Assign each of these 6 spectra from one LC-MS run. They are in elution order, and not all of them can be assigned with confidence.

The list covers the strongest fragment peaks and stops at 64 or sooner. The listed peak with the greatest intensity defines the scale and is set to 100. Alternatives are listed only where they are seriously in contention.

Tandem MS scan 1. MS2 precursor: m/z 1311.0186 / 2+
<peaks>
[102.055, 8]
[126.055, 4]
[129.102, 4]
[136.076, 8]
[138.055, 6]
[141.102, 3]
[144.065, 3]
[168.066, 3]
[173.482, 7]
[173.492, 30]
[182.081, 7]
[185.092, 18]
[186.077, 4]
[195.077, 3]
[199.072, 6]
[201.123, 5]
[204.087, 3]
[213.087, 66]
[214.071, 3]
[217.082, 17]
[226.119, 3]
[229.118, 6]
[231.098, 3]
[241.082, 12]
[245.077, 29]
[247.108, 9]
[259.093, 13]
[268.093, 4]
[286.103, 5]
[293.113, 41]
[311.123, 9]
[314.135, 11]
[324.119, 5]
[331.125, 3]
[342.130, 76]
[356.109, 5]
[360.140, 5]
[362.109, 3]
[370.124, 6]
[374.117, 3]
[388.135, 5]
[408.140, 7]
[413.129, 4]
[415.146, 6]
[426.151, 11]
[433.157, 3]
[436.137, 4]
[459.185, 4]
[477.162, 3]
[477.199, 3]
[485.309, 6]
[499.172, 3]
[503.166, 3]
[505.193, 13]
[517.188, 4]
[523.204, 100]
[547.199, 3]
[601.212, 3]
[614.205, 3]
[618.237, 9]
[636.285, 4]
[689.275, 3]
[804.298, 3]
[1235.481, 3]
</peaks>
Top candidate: DTSENADGQSDENKDDYTIPDEY - very likely, 90%
Theoretical neutral mass: 2620.0209 Da; Protein match: Matrin-3 (MATR3, P43243); Protein's organism: Homo sapiens
Annotation:
| m/z | ion |
|---|---|
| 102.055 | imm E |
| 136.076 | imm Y |
| 182.081 | y1+ |
| 199.072 | b2-H2O+ |
| 217.082 | b2+ |
| 286.103 | b3-H2O+ |
| 293.113 | y2-H2O+ |
| 311.123 | y2+ |
| 324.119 | internal PDE-H2O |
| 331.125 | internal SEN |
| 342.130 | internal PDE |
| 408.140 | y3-H2O+ |
| 415.146 | b4-H2O+ |
| 426.151 | y3+ |
| 433.157 | b4+ |
| 505.193 | y4-H2O+ |
| 523.204 | y4+ |
| 547.199 | b5+ |
| 601.212 | b6-NH3+ |
| 618.237 | b6+ |
| 636.285 | y5+ |

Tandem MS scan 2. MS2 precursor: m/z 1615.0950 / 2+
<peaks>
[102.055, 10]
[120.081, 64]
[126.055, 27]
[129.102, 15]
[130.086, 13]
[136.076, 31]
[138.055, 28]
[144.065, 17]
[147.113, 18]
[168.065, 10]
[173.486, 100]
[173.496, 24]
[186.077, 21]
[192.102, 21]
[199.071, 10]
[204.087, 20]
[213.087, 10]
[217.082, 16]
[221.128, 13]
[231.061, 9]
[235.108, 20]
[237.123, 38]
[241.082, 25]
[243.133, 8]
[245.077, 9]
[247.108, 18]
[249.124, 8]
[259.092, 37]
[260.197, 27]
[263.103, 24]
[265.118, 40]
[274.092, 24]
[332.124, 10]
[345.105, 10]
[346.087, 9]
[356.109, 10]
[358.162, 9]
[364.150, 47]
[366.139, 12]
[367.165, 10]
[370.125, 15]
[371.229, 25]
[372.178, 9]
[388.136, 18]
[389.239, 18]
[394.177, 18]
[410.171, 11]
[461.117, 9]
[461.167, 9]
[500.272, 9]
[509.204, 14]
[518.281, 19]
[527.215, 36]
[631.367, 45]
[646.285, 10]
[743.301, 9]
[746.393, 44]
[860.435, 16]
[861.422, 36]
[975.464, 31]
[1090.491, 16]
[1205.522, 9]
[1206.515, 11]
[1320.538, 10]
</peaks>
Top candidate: YTFDFSEEEDDDADDDDDDN(deam)NDLEELK - toss-up, 50% or YTFDFSEEEDDDADDDDDDNN(deam)DLEELK - toss-up, 50%
Protein match: DNA topoisomerase 2-beta (TOP2B, Q02880); Protein's organism: Homo sapiens
Annotation under the best match:
| m/z | ion |
|---|---|
| 102.055 | imm E |
| 120.081 | imm F |
| 129.102 | y1-H2O+ |
| 130.086 | y1-NH3+ |
| 136.076 | imm Y |
| 147.113 | y1+ |
| 199.071 | internal SE-H2O |
| 217.082 | internal SE |
| 221.128 | internal TF-CO |
| 231.061 | internal DD |
| 235.108 | internal FS |
| 237.123 | a2+ |
| 241.082 | internal EE-H2O |
| 243.133 | internal LE |
| 245.077 | internal ED |
| 247.108 | b2-H2O+ |
| 249.124 | internal TF |
| 259.092 | internal EE |
| 260.197 | y2+ |
| 263.103 | internal FD |
| 265.118 | b2+ |
| 345.105 | internal DN(deam)N |
| 346.087 | internal DDD |
| 358.162 | internal DLE |
| 364.150 | internal TFD |
| 370.125 | internal EEE-H2O |
| 371.229 | y3-H2O+ |
| 372.178 | internal LEE |
| 388.136 | internal EEE |
| 389.239 | y3+ |
| 394.177 | b3-H2O+ |
| 410.171 | internal FDF |
| 461.117 | internal DDDD |
| 500.272 | y4-H2O+ |
| 509.204 | b4-H2O+ |
| 518.281 | y4+ |
| 527.215 | b4+ |
| 631.367 | y5+ |
| 743.301 | b6-H2O+ |
| 746.393 | y6+ |
| 860.435 | y7+ |
| 975.464 | y8+ |
| 1090.491 | y9+ |
| 1205.522 | y10+ |
| 1206.515 | y10+ M+1 |
| 1320.538 | y11+ |

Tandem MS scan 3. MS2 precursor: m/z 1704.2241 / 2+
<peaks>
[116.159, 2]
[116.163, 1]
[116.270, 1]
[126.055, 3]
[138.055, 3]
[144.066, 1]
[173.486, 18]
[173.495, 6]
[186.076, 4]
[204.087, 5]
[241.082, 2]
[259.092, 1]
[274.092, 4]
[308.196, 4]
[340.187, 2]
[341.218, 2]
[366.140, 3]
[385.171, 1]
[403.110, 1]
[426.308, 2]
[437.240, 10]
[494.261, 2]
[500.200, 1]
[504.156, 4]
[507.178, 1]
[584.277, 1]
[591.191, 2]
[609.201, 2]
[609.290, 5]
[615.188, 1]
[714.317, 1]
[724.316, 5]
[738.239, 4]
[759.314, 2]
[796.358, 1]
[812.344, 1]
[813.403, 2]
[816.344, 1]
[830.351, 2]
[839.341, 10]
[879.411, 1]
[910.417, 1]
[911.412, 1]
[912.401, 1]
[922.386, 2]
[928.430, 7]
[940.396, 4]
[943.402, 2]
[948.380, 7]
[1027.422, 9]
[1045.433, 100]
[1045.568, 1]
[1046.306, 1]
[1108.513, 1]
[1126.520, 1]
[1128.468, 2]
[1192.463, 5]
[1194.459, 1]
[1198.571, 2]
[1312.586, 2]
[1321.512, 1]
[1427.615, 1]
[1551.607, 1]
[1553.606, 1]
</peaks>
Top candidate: LGLGIDEDDPTADDTSAAVTEEM(ox)PPLEGDDDTS - very likely, 90%
Theoretical neutral mass: 3406.4253 Da; Protein match: Heat shock protein HSP 90-alpha (HSP90AA1, P07900); Protein's organism: Homo sapiens
Annotation:
| m/z | ion |
|---|---|
| 241.082 | internal EE-H2O |
| 259.092 | internal EE |
| 308.196 | internal PPL |
| 340.187 | internal PLE |
| 341.218 | b4+ |
| 385.171 | internal DPTA |
| 403.110 | internal GDDD |
| 437.240 | internal PPLE |
| 494.261 | internal PPLEG |
| 500.200 | internal PTADD |
| 507.178 | internal TEEM(ox) |
| 591.191 | y6-H2O+ |
| 609.201 | y6+ |
| 609.290 | internal PPLEGD |
| 738.239 | y7+ |
| 813.403 | b8+ |
| 910.417 | b9-H2O+ |
| 911.412 | b9-H2O+ M+1 |
| 928.430 | b9+ |
| 948.380 | y9+ |
| 1027.422 | y10-H2O+ |
| 1045.433 | y10+ |
| 1108.513 | b11-H2O+ |
| 1126.520 | b11+ |
| 1128.468 | y11-CH4SO+ |
| 1192.463 | y11+ |
| 1312.586 | b13+ |
| 1321.512 | y12+ |
| 1427.615 | b14+ |
| 1551.607 | y14+ |

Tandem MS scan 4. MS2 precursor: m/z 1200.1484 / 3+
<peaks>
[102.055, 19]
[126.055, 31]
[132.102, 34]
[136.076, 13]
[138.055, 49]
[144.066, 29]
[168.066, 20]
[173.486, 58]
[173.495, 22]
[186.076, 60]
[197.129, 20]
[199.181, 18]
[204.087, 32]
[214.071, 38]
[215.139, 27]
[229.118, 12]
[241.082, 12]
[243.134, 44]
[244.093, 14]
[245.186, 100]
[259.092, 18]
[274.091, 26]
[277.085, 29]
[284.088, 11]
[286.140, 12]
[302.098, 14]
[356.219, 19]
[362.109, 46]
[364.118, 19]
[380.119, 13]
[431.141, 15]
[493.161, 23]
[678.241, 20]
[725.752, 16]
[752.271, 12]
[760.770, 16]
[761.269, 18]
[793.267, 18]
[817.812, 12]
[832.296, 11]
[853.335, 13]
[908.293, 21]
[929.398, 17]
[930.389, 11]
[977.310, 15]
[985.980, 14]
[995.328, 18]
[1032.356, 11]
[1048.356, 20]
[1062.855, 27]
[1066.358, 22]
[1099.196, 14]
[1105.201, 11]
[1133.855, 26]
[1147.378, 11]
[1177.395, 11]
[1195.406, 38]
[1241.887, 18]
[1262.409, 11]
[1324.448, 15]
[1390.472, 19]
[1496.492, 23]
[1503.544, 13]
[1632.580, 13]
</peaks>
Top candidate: M(ox)ESEGGADDSAEEGDLLDDDDNEDRGDDQLELI - very likely, 90%
Theoretical neutral mass: 3597.4180 Da; Protein match: Heterogeneous nuclear ribonucleoproteins C1/C2 (HNRNPC, P07910); Protein's organism: Homo sapiens
Annotation:
| m/z | ion |
|---|---|
| 102.055 | imm E |
| 132.102 | y1+ |
| 244.093 | internal EGG |
| 245.186 | y2+ |
| 277.085 | b2+ |
| 286.140 | internal GDL |
| 302.098 | internal ADD |
| 356.219 | y3-H2O+ |
| 364.118 | b3+ |
| 431.141 | internal EEGD |
| 493.161 | b4+ |
| 678.241 | b7+ |
| 793.267 | b8+ |
| 908.293 | b9+ |
| 977.310 | b10-H2O+ |
| 995.328 | b10+ |
| 1048.356 | b11-H2O+ |
| 1066.358 | b11+ |
| 1177.395 | b12-H2O+ |
| 1195.406 | b12+ |
| 1324.448 | b13+ |
| 1496.492 | b15+ |

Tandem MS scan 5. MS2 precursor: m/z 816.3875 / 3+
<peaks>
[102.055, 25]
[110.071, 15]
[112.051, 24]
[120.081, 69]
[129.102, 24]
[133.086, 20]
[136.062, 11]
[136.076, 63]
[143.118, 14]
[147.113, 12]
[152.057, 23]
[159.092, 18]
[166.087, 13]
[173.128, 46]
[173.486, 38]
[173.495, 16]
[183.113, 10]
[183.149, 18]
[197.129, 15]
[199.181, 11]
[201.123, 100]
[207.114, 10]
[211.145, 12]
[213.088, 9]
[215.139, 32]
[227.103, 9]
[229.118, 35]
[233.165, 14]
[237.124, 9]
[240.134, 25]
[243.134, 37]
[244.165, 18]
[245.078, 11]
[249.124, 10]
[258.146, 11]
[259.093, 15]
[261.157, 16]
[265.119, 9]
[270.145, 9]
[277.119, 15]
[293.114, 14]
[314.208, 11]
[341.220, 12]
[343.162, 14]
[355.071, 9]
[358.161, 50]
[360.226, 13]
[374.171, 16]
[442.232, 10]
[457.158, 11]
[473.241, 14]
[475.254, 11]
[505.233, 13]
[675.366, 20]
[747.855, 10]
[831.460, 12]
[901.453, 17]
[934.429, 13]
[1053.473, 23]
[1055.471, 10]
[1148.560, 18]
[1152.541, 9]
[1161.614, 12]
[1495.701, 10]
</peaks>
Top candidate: DIEFIYTAPSSAVC(cys)GVSLDVGGK - very likely, 90%
Theoretical neutral mass: 2446.1396 Da; Protein match: Metalloproteinase inhibitor 2 (TIMP2, P16035); Protein's organism: Homo sapiens
Annotation:
| m/z | ion |
|---|---|
| 102.055 | imm E |
| 120.081 | imm F |
| 129.102 | y1-H2O+ |
| 136.076 | imm Y |
| 147.113 | y1+ |
| 201.123 | a2+ |
| 229.118 | b2+ |
| 240.134 | internal SAV-H2O |
| 258.146 | internal SAV |
| 261.157 | y3+ |
| 270.145 | internal TAP |
| 343.162 | internal APSS |
| 358.161 | b3+ |
| 360.226 | y4+ |
| 442.232 | internal PSSAV |
| 475.254 | y5+ |
| 505.233 | b4+ |
| 675.366 | y7+ |
| 747.855 | y15++ |
| 831.460 | y9+ |
| 1053.473 | y10+ |
| 1152.541 | y11+ |

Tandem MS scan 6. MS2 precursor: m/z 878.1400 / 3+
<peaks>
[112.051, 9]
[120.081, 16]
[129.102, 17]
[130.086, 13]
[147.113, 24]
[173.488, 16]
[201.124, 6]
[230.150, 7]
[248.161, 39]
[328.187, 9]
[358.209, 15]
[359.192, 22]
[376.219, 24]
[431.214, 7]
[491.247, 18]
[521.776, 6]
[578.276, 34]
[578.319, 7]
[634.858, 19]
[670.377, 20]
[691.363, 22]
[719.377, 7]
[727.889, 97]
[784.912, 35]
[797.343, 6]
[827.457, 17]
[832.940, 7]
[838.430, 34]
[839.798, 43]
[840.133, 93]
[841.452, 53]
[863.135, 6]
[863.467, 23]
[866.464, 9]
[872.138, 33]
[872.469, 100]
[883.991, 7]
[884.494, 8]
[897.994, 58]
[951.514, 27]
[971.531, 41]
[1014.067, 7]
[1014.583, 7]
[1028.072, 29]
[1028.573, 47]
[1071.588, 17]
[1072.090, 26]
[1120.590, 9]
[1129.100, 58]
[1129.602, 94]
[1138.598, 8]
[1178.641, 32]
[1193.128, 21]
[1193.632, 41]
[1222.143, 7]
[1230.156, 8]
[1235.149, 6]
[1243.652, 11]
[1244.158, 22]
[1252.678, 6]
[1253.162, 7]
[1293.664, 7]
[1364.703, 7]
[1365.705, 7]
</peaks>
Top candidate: NN(deam)VRRQATTIIADNIIFLSDQTK - toss-up, 60% or N(deam)NVRRQATTIIADNIIFLSDQTK - long shot, 25% or NNVRRQ(deam)ATTIIADNIIFLSDQTK - long shot, 5%
Protein match: Single-stranded DNA-binding protein, mitochondrial (SSBP1, Q04837); Protein's organism: Homo sapiens
Annotation under the best match:
| m/z | ion |
|---|---|
| 120.081 | imm F |
| 129.102 | y1-H2O+ |
| 130.086 | y1-NH3+ |
| 147.113 | y1+ |
| 201.124 | internal LS |
| 230.150 | y2-H2O+ |
| 248.161 | y2+ |
| 358.209 | y3-H2O+ |
| 359.192 | y3-NH3+ |
| 376.219 | y3+ |
| 491.247 | y4+ |
| 521.776 | b9++ |
| 578.276 | y5+ |
| 578.319 | b10++ |
| 634.858 | b11++ |
| 670.377 | b12++ |
| 691.363 | y6+ |
| 719.377 | b13-NH3++ |
| 727.889 | b13++ |
| 784.912 | b14++ |
| 832.940 | b15-NH3++ |
| 838.430 | y7+ |
| 841.452 | b15++ |
| 872.138 | prec-H2O+++ |
| 872.469 | prec-NH3+++ |
| 897.994 | b16++ |
| 951.514 | y8+ |
| 971.531 | b17++ |
| 1028.072 | b18++ |
| 1028.573 | b18++ M+1 |
| 1071.588 | b19++ |
| 1072.090 | b19++ M+1 |
| 1120.590 | b20-NH3++ |
| 1129.100 | b20++ |
| 1129.602 | b20++ M+1 |
| 1138.598 | b10-NH3+ |
| 1178.641 | y10+ |
| 1193.128 | b21++ |
| 1193.632 | b21++ M+1 |
| 1235.149 | b22-NH3++ |
| 1243.652 | b22++ |
| 1244.158 | b22++ M+1 |
| 1293.664 | y11+ |
| 1364.703 | y12+ |
| 1365.705 | y12+ M+1 |

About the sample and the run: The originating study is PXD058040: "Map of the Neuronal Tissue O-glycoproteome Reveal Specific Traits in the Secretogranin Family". The sample analysed here came from Homo sapiens. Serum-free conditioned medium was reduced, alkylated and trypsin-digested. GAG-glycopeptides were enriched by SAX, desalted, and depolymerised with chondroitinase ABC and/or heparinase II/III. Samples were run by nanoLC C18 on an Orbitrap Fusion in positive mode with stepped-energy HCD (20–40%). Sample details: strain: SH-SY5Y; material: conditioned culture medium (secretome); genotype: wild type; medium: serum-free RPMI. Enzyme used for proteolysis: trypsin. MS/MS on Orbitrap Fusion, fragmentation by HCD.